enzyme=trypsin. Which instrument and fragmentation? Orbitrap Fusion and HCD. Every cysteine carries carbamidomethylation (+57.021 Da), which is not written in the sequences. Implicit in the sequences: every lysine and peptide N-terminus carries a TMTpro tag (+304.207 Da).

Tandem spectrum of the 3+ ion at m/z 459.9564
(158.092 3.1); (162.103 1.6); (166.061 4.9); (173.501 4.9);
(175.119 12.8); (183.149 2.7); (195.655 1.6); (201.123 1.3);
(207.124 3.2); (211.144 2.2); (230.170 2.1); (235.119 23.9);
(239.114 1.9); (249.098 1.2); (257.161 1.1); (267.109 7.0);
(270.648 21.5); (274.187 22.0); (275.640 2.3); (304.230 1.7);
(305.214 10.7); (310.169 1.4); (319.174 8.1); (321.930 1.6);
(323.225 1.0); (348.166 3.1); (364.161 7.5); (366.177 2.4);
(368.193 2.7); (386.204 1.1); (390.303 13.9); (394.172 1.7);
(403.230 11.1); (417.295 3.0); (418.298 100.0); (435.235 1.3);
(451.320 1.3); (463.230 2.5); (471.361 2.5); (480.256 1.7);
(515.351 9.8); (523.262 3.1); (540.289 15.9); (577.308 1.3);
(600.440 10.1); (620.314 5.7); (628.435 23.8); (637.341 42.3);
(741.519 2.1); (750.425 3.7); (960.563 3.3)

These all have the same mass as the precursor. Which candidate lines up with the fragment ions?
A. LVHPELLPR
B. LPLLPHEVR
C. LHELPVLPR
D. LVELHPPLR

Answer: B (LPLLPHEVR).

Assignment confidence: almost certain
Peak assignments: y1-NH3 158.092; y1 175.119; int PL-CO 183.149; int PH-CO 207.124; int PL 211.144; int PH 235.119; int HE-CO 239.114; int HE-H2O 249.098; y2-NH3 257.161; int HE 267.109; y4²⁺ 270.648; y2 274.187; intact tag 305.214; y5-H2O²⁺ 310.169; y5²⁺ 319.174; int HEV-H2O 348.166; int PHE 364.161; int HEV 366.177; y3-NH3 386.204; a1 390.303; y3 403.230; b1 418.298; int PHEV 463.230; b2 515.351; y4-NH3 523.262; y4 540.289; a3 600.440; y5-NH3 620.314; b3 628.435; y5 637.341; b4 741.519; y6 750.425; y8 960.563